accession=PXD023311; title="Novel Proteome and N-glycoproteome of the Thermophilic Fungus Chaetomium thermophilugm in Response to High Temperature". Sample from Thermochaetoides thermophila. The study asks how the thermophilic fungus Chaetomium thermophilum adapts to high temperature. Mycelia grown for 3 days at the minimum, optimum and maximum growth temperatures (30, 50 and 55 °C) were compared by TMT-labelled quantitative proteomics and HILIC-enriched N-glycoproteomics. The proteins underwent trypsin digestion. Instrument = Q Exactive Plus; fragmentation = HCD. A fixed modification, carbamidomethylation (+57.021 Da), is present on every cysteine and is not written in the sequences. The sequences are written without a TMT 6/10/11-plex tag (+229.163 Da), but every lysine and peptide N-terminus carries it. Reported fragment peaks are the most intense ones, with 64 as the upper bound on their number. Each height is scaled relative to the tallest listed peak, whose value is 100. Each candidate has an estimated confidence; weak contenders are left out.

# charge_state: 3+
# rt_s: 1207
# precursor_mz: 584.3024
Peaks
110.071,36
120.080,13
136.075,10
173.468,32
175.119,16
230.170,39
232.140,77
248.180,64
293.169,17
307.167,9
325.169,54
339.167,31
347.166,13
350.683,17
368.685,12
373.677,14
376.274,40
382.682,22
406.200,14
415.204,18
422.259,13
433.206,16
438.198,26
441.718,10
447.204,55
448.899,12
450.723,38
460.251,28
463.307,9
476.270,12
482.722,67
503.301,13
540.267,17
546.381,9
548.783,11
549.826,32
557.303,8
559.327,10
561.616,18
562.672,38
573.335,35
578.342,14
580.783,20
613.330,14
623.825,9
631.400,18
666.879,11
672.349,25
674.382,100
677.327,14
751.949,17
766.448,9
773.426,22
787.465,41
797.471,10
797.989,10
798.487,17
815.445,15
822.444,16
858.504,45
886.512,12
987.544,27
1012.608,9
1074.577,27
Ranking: {"M(ox)YHSEAITLLDGR": "99%"}
Calculated mass: 1749.8923 Da | Explained intensity: 51% | Taxon: Chaetomium thermophilum | Precursor neutral mass: 1749.885 Da
Fragment assignments:
ion	m/z
imm(H)	110.071
imm(Y)	136.075
y1	175.119
intact tag	230.170
y2	232.140
b3^2+	339.167
y3	347.166
b4-H2O^2+	373.677
b4^2+	382.682
b5-H2O^2+	438.198
b5^2+	447.204
y4	460.251
b2-CH4SO	476.270
b6^2+	482.722
b2	540.267
y5	573.335
b8-H2O^2+	580.783
b3-CH4SO	613.330
y6	674.382
b3	677.327
y7	787.465
y8	858.504
y9	987.544
y10	1074.577